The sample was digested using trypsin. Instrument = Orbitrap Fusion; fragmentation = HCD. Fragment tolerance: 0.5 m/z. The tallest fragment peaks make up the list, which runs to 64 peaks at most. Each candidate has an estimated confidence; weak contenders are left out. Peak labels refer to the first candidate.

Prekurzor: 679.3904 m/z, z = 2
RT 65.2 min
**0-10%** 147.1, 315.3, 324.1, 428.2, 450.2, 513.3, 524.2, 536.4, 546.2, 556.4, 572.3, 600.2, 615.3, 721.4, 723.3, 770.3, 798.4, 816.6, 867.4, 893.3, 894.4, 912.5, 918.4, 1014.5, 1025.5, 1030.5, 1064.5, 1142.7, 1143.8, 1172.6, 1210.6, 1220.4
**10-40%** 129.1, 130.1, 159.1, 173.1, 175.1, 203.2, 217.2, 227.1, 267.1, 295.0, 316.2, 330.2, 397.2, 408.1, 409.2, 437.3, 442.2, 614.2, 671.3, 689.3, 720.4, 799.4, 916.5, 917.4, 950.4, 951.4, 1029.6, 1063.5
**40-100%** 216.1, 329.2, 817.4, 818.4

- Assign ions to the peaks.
  - y1 +K, 147.1
- y6, 720.4
- y7 +P, 817.4
- y8 +V, 916.5
- y9 +I, 1029.6
- y10 +L, 1142.7
- b2 +TN, 216.1
- b3 +L, 329.2
- b4 +I, 442.2
- y1-H2O, 129.1
- y7-H2O, 799.4
- b5-NH3, 524.2
- a5, 513.3
- y7 isotope, 818.4
- y8 isotope, 917.4
- y9 isotope, 1030.5

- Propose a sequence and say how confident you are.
  TNLIVPPEIYAK - 0.99

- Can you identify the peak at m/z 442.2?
  m/z 442.2 is assigned as b4, that is, the first 4 residues (TNLI), charge 1+.